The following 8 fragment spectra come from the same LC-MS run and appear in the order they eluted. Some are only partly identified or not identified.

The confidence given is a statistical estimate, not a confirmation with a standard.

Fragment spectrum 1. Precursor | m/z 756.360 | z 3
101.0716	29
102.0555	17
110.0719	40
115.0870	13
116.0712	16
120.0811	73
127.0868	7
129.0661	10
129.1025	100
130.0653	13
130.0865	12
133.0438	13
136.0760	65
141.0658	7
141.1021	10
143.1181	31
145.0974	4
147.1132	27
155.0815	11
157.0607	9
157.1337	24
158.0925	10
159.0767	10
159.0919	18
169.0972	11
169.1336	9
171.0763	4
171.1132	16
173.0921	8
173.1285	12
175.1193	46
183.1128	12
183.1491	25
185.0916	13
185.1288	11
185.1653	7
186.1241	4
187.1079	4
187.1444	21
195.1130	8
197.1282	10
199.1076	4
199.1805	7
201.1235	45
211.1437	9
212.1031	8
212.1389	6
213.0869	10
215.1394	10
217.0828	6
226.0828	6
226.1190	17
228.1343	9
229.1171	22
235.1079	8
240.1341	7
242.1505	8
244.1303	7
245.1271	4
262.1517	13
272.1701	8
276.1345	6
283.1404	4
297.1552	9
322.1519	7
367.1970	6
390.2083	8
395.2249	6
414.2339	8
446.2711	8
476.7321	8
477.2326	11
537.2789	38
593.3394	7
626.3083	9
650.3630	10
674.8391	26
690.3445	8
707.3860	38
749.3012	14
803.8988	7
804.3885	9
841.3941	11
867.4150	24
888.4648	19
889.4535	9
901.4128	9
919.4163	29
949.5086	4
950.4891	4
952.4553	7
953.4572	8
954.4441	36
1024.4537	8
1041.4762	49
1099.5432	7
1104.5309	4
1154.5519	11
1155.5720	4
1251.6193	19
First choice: GIKDFENDPPLSSC(cam)GIFQSR
Assignment confidence: highly likely
Alternative assignments: none
Modified residues: carbamidomethylation on C14
Theoretical neutral mass: 2266.0688 Da
Share of listed intensity explained: 40%
Cleavages seen: 16 of 19
Species: Homo sapiens
Assignments: 101.07 -> Q immonium, 102.06 -> E immonium, 120.08 -> F immonium, 133.04 -> C(cam) immonium, 141.10 -> b3-H2O^2+, 143.12 -> a2, 158.09 -> y1-NH3, 171.11 -> b2, 175.12 -> y1, 199.11 -> b4-NH3^2+, 245.13 -> y2-NH3, 262.15 -> y2, 390.21 -> y3, 414.23 -> b4, 537.28 -> y4, 626.31 -> y11^2+, 650.36 -> y5, 674.84 -> y12^2+, 690.34 -> b6, 707.39 -> y6, 804.39 -> b7, 867.42 -> y7, 901.41 -> b8-H2O, 919.42 -> b8, 954.44 -> y8, 1024.45 -> y9-NH3, 1041.48 -> y9, 1154.55 -> y10, 1251.62 -> y11

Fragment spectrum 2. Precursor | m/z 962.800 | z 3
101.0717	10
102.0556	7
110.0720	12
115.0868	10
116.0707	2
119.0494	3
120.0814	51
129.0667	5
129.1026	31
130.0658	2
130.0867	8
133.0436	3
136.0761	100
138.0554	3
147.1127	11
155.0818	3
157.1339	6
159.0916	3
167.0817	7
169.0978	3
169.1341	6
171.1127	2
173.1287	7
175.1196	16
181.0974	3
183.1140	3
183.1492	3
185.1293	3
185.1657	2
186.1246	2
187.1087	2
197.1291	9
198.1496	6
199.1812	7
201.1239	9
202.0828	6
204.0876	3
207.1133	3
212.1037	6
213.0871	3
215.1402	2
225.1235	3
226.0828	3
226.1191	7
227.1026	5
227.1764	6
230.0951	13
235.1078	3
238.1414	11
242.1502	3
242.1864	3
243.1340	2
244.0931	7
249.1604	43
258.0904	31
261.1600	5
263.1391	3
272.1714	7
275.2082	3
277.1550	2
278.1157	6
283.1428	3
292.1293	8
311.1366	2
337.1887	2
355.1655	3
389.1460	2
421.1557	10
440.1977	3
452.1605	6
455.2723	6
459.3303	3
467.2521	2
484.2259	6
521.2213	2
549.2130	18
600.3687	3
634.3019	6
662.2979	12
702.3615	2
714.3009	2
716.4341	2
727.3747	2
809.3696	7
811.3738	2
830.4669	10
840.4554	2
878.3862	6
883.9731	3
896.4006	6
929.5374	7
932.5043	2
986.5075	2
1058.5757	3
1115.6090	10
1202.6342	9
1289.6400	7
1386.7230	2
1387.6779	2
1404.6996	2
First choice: YIPC(cam)YQLFSFYNSSGEVNEQALKK with an M+1 precursor
Assignment confidence: highly likely
Alternative assignments: none
Modified residues: carbamidomethylation on C4
Theoretical neutral mass: 2884.3742 Da
Share of listed intensity explained: 49%
Cleavages seen: 11 of 23
Species: Homo sapiens
Assignments: 101.07 -> Q immonium, 102.06 -> E immonium, 120.08 -> F immonium, 129.10 -> y1-H2O, 130.09 -> y1-NH3, 133.04 -> C(cam) immonium, 136.08 -> Y immonium, 147.11 -> y1, 249.16 -> a2, 275.21 -> y2, 277.16 -> b2, 421.16 -> int PC(cam)Y, 452.16 -> int C(cam)YQ, 459.33 -> y4, 549.21 -> int PC(cam)YQ, 662.30 -> int PC(cam)YQL, 702.36 -> y13^2+, 716.43 -> y6, 809.37 -> int PC(cam)YQLF, 830.47 -> y7, 929.54 -> y8, 1058.58 -> y9, 1115.61 -> y10, 1202.63 -> y11

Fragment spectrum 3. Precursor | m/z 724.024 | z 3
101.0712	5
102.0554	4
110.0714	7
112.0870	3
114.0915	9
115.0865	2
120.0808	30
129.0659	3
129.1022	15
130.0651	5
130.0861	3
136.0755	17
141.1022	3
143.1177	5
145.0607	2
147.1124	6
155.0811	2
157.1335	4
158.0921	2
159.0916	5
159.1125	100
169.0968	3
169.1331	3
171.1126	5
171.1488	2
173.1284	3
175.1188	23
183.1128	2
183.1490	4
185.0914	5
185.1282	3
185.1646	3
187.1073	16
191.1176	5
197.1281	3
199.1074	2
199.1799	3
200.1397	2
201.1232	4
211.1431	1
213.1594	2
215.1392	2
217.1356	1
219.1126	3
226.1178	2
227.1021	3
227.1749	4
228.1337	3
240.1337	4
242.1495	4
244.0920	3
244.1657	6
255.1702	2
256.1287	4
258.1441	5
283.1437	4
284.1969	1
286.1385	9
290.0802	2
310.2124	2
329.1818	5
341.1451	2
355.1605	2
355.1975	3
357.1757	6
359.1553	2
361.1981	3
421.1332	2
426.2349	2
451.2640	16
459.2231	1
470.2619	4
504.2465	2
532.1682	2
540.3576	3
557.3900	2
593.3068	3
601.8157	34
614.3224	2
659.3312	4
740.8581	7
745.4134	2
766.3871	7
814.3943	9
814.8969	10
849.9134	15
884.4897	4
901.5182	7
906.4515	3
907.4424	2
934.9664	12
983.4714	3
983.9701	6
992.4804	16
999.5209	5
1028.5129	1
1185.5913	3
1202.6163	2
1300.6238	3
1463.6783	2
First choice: SVN(deam)GLAFYDWDNTELIRR
Assignment confidence: almost certain
Alternative assignments: none
Modified residues: deamidation on N3
Theoretical neutral mass: 2169.0491 Da
Share of listed intensity explained: 70%
Cleavages seen: 11 of 17
Species: Homo sapiens
Assignments: 102.06 -> E immonium, 112.09 -> R-NH3 immonium, 120.08 -> F immonium, 136.08 -> Y immonium, 143.12 -> int GL-CO, 157.13 -> int LA-CO, 158.09 -> y1-NH3, 159.09 -> W immonium, 159.11 -> a2, 169.10 -> b2-H2O, 171.11 -> int GL, 175.12 -> y1, 185.13 -> int LA, 187.11 -> b2, 191.12 -> int AF-CO, 199.18 -> int LI-CO, 219.11 -> int AF, 227.17 -> int LI, 242.15 -> int GLA, 286.14 -> int N(deam)GL, 341.15 -> b4-H2O, 357.18 -> int N(deam)GLA, 359.16 -> b4, 451.26 -> y7^2+, 540.36 -> y4-NH3, 557.39 -> y4, 593.31 -> y9-NH3^2+, 601.82 -> y9^2+, 659.33 -> y10^2+, 740.86 -> y11^2+, 814.39 -> y12^2+, 814.90 -> y12^2+ M+1, 849.91 -> y13^2+, 884.49 -> y7-NH3, 901.52 -> y7, 906.45 -> y14^2+, 934.97 -> y15^2+, 983.47 -> y16-H2O^2+, 983.97 -> y16-NH3^2+, 992.48 -> y16^2+, 999.52 -> y8-NH3, 1185.59 -> y9-NH3, 1202.62 -> y9, 1300.62 -> y10-NH3, 1463.68 -> y11-NH3

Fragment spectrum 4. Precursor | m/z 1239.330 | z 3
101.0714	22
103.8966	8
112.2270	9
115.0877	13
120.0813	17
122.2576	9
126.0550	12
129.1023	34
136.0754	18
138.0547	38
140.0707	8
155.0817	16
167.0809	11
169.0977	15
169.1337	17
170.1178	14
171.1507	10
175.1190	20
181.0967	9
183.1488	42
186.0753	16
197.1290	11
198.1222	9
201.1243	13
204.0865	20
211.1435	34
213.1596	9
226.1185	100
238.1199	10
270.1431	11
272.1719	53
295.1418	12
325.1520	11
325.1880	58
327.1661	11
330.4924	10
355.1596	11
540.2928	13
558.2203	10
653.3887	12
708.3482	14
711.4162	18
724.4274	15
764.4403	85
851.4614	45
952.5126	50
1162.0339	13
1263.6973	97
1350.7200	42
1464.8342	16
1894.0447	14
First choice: EVTPILAQTQSSGPQTSTTPQVLSPTITSPPNALPR with an M+1 precursor
Assignment confidence: highly likely
Alternative assignments: none
Modified residues: none
Theoretical neutral mass: 3713.9476 Da
Share of listed intensity explained: 45%
Cleavages seen: 10 of 35
Species: Homo sapiens
Assignments: 101.07 -> Q immonium, 175.12 -> y1, 201.12 -> a2, 272.17 -> y2, 325.19 -> int PQV, 327.17 -> int PQT, 540.29 -> b5, 653.39 -> b6, 724.43 -> b7, 764.44 -> y7, 851.46 -> y8, 952.51 -> y9, 1263.70 -> y12, 1350.72 -> y13

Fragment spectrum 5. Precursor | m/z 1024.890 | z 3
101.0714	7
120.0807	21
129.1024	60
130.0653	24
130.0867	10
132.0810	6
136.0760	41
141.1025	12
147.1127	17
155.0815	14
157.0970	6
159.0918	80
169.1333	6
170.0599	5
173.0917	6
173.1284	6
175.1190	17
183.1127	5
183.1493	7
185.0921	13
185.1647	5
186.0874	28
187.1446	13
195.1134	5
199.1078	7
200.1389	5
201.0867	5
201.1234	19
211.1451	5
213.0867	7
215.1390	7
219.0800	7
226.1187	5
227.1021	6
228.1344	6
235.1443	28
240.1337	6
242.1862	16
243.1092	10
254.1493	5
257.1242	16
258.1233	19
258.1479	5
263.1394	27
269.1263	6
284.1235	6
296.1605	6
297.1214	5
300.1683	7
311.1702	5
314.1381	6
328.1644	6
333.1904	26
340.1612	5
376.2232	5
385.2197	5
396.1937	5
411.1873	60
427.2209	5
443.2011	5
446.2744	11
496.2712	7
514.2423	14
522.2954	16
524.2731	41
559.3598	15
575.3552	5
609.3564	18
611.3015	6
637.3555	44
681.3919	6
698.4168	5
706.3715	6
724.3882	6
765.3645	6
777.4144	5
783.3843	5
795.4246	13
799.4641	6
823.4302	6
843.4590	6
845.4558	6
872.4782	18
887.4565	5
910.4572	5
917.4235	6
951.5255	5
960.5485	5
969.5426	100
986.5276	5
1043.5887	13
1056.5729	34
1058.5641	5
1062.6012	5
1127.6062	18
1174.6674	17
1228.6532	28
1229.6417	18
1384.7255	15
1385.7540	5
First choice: YVLKAGQTVTIWAANAGVTASPPTDLIWK with an M+1 precursor
Assignment confidence: more likely than not
Alternative assignments: YVLKAGQTVTIWAAN(deam)AGVTASPPTDLIWK (less likely)
The extra dalton could be deamidation or an isotope peak.
Species: Homo sapiens
Assignments for the leading candidate: 101.07 -> Q immonium, 129.10 -> y1-H2O, 130.09 -> y1-NH3, 136.08 -> Y immonium, 147.11 -> y1, 155.08 -> int TA-H2O, 157.10 -> int GV, 159.09 -> W immonium, 173.09 -> int TA, 173.13 -> int TV-CO, 183.11 -> int TV-H2O, 185.09 -> int SP, 186.09 -> int GQ, 187.14 -> int TI-CO, 195.11 -> int PP, 199.11 -> int PT, 200.14 -> int KA, 201.12 -> int TV, 215.14 -> int TI, 228.13 -> int AGV, 235.14 -> a2, 242.19 -> int LK, 243.11 -> int NAG, 257.12 -> int AGQ, 258.12 -> int WA, 263.14 -> b2, 296.16 -> int PPT, 300.17 -> int IW, 333.19 -> y2, 376.22 -> b3, 385.22 -> int KAGQ, 411.19 -> int PPTD, 427.22 -> int PTDL, 443.20 -> int WAAN, 446.27 -> y3, 522.30 -> b10-H2O^2+, 524.27 -> int PPTDL, 559.36 -> y4, 575.36 -> b5, 637.36 -> int PPTDLI, 843.46 -> b8-H2O, 872.48 -> y7, 951.53 -> y8-H2O, 960.55 -> b9, 969.54 -> y8, 1043.59 -> b10-H2O, 1056.57 -> y9, 1127.61 -> y10, 1174.67 -> b11, 1228.65 -> y11, 1384.73 -> y13

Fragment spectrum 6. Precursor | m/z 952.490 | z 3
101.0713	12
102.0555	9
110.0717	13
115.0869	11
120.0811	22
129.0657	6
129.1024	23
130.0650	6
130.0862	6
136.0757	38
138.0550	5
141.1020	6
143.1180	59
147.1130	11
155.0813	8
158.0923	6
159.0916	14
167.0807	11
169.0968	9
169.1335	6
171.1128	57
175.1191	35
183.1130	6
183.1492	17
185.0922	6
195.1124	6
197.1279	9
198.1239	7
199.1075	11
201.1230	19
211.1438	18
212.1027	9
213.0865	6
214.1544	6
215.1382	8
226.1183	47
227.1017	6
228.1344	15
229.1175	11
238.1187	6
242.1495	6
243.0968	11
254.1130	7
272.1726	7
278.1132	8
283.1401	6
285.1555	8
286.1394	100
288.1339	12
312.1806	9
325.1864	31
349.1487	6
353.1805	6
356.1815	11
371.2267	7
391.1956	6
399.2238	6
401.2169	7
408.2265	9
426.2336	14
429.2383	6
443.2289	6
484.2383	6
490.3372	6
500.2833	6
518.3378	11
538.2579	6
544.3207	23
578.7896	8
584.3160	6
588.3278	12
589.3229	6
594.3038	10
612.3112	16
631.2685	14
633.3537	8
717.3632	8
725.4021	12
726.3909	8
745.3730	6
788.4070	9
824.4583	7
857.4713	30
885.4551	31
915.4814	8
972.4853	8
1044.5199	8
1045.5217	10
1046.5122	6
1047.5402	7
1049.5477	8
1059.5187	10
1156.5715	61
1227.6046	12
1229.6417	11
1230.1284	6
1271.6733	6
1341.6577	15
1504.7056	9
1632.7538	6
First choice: GLDLPQVTWIVQYNAPSSPAEYIHR with an M+1 precursor
Assignment confidence: highly likely
Alternative assignments: none
Modified residues: none
Theoretical neutral mass: 2853.4450 Da
Share of listed intensity explained: 65%
Cleavages seen: 17 of 24
Species: Homo sapiens
Assignments: 101.07 -> Q immonium, 102.06 -> E immonium, 110.07 -> H immonium, 136.08 -> Y immonium, 141.10 -> int AP-CO, 143.12 -> a2, 158.09 -> y1-NH3, 159.09 -> W immonium, 167.08 -> int PS-H2O, 169.10 -> int AP, 171.11 -> b2, 175.12 -> y1, 183.11 -> int VT-H2O, 183.15 -> int LP-CO, 185.09 -> int PS, 198.12 -> int PQ-CO, 201.12 -> int VT, 211.14 -> int LP, 226.12 -> int PQ, 228.13 -> int QV, 229.12 -> int LD, 278.11 -> int YN, 283.14 -> int NAP, 286.14 -> b3, 288.13 -> int TW, 312.18 -> y2, 325.19 -> int PQV, 349.15 -> int YNA, 371.23 -> a4, 391.20 -> int VQY, 399.22 -> b4, 401.22 -> int TWI, 426.23 -> int PQVT, 443.23 -> y7^2+, 500.28 -> int VTWI, 578.79 -> y10^2+, 588.33 -> y4, 612.31 -> int PQVTW, 717.36 -> y5, 788.41 -> y6, 824.46 -> b8, 885.46 -> y7, 972.49 -> y8, 1059.52 -> y9, 1156.57 -> y10, 1227.60 -> y11, 1341.66 -> y12, 1504.71 -> y13, 1632.75 -> y14

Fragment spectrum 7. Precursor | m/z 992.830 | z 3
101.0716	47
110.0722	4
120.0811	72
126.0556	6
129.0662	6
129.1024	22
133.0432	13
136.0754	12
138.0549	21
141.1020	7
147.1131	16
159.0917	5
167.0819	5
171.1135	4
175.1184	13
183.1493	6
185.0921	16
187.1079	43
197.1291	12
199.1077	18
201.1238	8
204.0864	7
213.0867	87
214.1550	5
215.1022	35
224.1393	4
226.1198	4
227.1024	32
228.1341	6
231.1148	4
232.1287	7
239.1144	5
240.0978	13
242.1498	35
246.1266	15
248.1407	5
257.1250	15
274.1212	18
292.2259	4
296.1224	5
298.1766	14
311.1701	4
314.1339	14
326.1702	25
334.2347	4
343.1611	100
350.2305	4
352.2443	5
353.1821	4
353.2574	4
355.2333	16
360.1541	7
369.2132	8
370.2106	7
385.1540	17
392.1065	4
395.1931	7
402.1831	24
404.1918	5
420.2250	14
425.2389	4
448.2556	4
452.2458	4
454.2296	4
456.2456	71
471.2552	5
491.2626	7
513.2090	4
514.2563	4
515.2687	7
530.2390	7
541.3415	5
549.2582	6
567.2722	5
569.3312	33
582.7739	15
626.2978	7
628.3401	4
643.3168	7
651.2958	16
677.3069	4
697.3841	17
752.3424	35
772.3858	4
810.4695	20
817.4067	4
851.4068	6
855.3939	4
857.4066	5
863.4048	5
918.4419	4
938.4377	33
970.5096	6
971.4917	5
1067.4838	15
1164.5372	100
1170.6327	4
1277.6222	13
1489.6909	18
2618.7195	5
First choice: DVQLLQLC(cam)LQQFPDIPESVTC(cam)AC(cam)LK with an M+1 precursor
Assignment confidence: highly likely
Alternative assignments: none
Modified residues: carbamidomethylation on C8, carbamidomethylation on C21 and carbamidomethylation on C23
Theoretical neutral mass: 2974.4602 Da
Share of listed intensity explained: 77%
Cleavages seen: 18 of 24
Species: Homo sapiens
Assignments: 101.07 -> Q immonium, 120.08 -> F immonium, 129.10 -> y1-H2O, 133.04 -> C(cam) immonium, 147.11 -> y1, 185.09 -> int PD-CO, 187.11 -> a2, 199.11 -> int PE-CO, 201.12 -> int VT, 213.09 -> int PD, 214.16 -> int QL-CO, 215.10 -> b2, 227.10 -> int PE, 228.13 -> int VQ, 242.15 -> int QL, 246.13 -> int LC(cam)-CO, 257.13 -> int QQ, 274.12 -> int LC(cam), 296.12 -> int PES-H2O, 314.13 -> int PES, 326.17 -> int PDI, 343.16 -> b3, 355.23 -> int QLL, 360.15 -> int FPD, 370.21 -> int LQQ, 392.11 -> int C(cam)AC(cam), 402.18 -> int QLC(cam), 404.19 -> int QQF, 420.23 -> y3, 456.25 -> b4, 491.26 -> y4, 530.24 -> int C(cam)LQQ, 569.33 -> b5, 582.77 -> y10^2+, 651.30 -> y5, 697.38 -> b6, 752.34 -> y6, 810.47 -> b7, 851.41 -> y7, 938.44 -> y8, 970.51 -> b8, 1067.48 -> y9, 1164.54 -> y10, 1277.62 -> y11, 1489.69 -> y13

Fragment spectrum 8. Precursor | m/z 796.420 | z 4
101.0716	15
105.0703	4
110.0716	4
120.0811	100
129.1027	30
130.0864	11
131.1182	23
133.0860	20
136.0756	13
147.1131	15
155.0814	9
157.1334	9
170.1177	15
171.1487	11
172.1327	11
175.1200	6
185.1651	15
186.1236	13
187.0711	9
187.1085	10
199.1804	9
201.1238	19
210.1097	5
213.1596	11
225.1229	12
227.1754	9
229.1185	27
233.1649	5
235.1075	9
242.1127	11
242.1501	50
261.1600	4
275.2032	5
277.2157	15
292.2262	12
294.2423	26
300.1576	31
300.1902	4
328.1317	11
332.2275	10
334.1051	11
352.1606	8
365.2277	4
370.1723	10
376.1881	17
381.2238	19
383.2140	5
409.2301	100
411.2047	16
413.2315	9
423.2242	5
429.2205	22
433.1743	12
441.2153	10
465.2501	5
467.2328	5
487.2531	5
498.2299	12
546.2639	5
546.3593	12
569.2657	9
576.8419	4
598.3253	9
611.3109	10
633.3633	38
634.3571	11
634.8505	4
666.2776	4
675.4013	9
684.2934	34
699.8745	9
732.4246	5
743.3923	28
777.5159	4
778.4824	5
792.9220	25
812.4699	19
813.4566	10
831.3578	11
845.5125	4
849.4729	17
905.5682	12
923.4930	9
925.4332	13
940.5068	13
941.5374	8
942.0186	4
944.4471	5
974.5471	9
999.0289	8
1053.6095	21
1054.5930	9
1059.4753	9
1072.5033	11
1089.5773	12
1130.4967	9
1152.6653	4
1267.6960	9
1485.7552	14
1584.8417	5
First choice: IQPGSQQADFLDALIVSMDVIQHETIGKK with an M+1 precursor
Assignment confidence: highly likely
Alternative assignments: none
Modified residues: none
Theoretical neutral mass: 3180.6489 Da
Share of listed intensity explained: 44%
Cleavages seen: 20 of 28
Species: Homo sapiens
Assignments: 101.07 -> Q immonium, 110.07 -> H immonium, 120.08 -> F immonium, 129.10 -> y1-H2O, 130.09 -> y1-NH3, 147.11 -> y1, 225.12 -> b2-NH3, 242.11 -> int PGS, 242.15 -> b2, 275.20 -> y2, 300.19 -> int IVS, 332.23 -> y3, 334.11 -> int SMD, 370.17 -> int QPGS, 376.19 -> int DFL, 433.17 -> int VSMD, 465.25 -> b5-H2O, 498.23 -> int PGSQQ, 546.36 -> y5, 569.27 -> int PGSQQA, 576.84 -> y10^2+, 611.31 -> b6, 634.36 -> y11^2+, 675.40 -> y6, 699.87 -> y12^2+, 743.39 -> y13^2+, 792.92 -> y14^2+, 812.47 -> y7, 849.47 -> y15^2+, 923.49 -> y8-NH3, 925.43 -> b9, 940.51 -> y8, 941.54 -> y17^2+, 999.03 -> y18^2+, 1053.61 -> y9, 1072.50 -> b10, 1152.67 -> y10, 1267.70 -> y11, 1485.76 -> y13, 1584.84 -> y14

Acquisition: The sample comes from Homo sapiens. The sample: material: peripheral blood mononuclear cells; treatment: inflammatory stimulation plus dexamethasone; extract: nuclear proteins; method: Q Exactive LC-MS/MS. Digestion enzyme: trypsin. For these spectra the fragmentation method was HCD.